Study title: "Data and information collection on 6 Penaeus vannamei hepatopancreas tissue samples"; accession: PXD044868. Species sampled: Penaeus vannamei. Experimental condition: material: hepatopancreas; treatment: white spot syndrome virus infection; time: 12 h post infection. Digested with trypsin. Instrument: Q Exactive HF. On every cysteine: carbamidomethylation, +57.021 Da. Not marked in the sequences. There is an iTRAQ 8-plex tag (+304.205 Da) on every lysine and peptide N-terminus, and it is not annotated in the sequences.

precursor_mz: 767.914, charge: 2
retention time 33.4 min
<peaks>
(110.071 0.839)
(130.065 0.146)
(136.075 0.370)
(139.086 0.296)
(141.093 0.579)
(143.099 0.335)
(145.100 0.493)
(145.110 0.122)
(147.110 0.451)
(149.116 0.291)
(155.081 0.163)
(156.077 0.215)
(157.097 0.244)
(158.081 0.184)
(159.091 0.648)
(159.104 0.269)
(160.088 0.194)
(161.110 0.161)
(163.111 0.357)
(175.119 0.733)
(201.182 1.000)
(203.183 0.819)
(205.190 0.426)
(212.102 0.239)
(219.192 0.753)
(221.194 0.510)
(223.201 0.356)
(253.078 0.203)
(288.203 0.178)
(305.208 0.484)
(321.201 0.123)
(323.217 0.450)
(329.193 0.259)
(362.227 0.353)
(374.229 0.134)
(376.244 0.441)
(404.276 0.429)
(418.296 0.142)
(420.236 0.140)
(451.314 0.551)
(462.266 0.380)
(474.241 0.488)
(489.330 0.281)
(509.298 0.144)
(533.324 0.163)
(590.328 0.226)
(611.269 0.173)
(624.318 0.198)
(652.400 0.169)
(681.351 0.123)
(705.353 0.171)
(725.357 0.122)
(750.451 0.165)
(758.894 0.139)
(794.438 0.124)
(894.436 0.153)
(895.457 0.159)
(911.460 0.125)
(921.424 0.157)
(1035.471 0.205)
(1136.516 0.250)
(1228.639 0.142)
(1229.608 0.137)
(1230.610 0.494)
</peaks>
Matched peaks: 110.07 is H immonium | 175.12 is y1 | 288.20 is y2 | 362.23 is b1 | 462.27 is y4 | 509.30 is b2 | 624.32 is b10^2 | 750.45 is b5 | 1229.61 is b10-H2O
What it could be:
#1 GFAGLAHDSSIR (moderate, 70%)
Measured neutral mass: 1533.813 Da